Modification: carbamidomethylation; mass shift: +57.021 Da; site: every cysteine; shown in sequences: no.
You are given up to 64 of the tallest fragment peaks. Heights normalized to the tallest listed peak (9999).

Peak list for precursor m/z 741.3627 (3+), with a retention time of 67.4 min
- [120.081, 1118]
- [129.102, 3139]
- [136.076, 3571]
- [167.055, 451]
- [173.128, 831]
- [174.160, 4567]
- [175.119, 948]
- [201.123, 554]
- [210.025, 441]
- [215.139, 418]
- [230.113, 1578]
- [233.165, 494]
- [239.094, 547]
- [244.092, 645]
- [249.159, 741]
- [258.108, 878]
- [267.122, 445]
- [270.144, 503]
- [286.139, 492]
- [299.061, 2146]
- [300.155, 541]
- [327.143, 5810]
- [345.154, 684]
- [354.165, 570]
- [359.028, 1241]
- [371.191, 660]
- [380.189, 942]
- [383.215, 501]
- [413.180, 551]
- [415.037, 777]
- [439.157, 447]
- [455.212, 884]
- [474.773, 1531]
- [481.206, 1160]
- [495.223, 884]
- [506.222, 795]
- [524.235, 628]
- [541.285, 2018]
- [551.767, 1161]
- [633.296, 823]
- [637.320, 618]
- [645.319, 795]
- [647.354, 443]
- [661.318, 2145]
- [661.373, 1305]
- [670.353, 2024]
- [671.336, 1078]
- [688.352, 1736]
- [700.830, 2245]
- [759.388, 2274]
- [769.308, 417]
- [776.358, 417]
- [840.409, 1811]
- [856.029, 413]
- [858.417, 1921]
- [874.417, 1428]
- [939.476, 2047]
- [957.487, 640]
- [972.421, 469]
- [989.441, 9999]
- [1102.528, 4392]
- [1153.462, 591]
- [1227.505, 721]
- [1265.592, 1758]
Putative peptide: QELTSLADVYIN[Deamidated]DAFGTAHR
Estimated confidence: 99%
Modifications: deamidation on N12
Chemical formula: C97H148N26O34
Monoisotopic mass: 2221.0651 Da
Precursor error: +0.5 ppm
Intensity explained: 53%
Cleavages seen: 12 of 19
Neutral mass: 2221.066 Da
Residues the ladder does not order: Q1-E2, T4-D8, G16-T17, A18-H19
Peak annotations:
y1	175.119
y3	383.215
y5	541.285
y6	688.352
y7	759.388
y8	874.417
y9	989.441
y9²⁺	495.223
y10	1102.528
y10²⁺	551.767
y11	1265.592
y11²⁺	633.296
b2	258.108
b3	371.191
b8	858.417
b9	957.487
y9-NH3	972.421
b3-NH3	354.165
b4-NH3	455.212
b8-H2O	840.409
b9-H2O	939.476
a2	230.113
int SL-CO	173.128
int SL	201.123
int LT	215.139
int ADV	286.139
int LAD	300.155
Imm-F	120.081
Imm-Y	136.076

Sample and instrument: Taxonomy: Candida albicans. Experimental condition: strain: SC5314; material: biofilm-derived extracellular vesicles; medium: RPMI 1640 with HEPES; time: 48 h biofilm growth. The proteins had been digested by trypsin. What were the spectra measured on? Q Exactive HF.